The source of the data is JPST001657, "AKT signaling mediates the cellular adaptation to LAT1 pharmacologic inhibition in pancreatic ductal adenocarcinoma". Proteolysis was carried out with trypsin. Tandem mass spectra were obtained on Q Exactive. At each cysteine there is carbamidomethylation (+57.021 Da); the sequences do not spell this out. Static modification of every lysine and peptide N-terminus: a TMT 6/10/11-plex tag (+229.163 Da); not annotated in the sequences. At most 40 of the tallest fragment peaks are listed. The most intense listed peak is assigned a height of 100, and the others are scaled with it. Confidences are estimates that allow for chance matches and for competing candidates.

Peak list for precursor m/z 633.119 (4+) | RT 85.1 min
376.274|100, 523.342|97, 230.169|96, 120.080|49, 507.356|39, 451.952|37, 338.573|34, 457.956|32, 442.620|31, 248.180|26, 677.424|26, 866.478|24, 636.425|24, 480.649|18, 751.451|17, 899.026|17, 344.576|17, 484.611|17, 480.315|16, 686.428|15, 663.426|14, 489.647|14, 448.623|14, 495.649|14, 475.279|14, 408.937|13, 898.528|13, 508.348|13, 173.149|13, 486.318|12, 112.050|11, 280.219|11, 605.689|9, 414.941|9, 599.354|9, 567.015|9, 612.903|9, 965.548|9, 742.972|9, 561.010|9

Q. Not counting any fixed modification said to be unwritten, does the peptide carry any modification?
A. Yes. Reportable: phosphorylation on S3.

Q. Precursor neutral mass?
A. By the relation M = (m/z − 1.00728) × 4, M is 2528.447 Da.

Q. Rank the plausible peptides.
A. KKS[Phospho]PNELVDDLFK
Confidence: 99%

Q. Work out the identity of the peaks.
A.
ion	m/z
y1	376.27
y2	523.34
y3	636.43
y4	751.45
y5	866.48
y6	965.55
b6³⁺	484.61
b3-H3PO4²⁺	507.36
b5-H3PO4²⁺	612.90
b6-H3PO4²⁺	677.42
b10-H3PO4²⁺	898.53
imm F	120.08
cleaved tag	230.17
b10-H3PO4²⁺+i	899.03